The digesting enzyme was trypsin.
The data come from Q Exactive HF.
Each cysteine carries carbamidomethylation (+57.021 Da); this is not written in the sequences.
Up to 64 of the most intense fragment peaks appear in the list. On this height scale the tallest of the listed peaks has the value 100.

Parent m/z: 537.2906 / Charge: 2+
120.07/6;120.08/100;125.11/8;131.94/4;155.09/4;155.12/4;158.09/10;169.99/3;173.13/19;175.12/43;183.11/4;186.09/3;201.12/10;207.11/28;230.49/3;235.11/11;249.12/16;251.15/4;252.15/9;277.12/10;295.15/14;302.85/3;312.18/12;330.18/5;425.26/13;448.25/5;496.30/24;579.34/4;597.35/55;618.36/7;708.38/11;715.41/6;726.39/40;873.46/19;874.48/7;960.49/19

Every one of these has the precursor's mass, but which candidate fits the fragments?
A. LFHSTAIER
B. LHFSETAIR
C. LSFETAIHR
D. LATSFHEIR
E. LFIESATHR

Candidate C.

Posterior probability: 99%
What each peak is: 120.08 (immonium F), 158.09 (y1-17), 173.13 (a2), 175.12 (y1), 183.11 (b2-18), 201.12 (b2), 207.11 (internal SF-28), 235.11 (internal SF), 249.12 (internal FE-28), 251.15 (internal IH), 277.12 (internal FE), 295.15 (y2-17), 312.18 (y2), 330.18 (b3-18), 425.26 (y3), 496.30 (y4), 579.34 (y5-18), 597.35 (y5), 708.38 (y6-18), 726.39 (y6), 873.46 (y7), 960.49 (y8)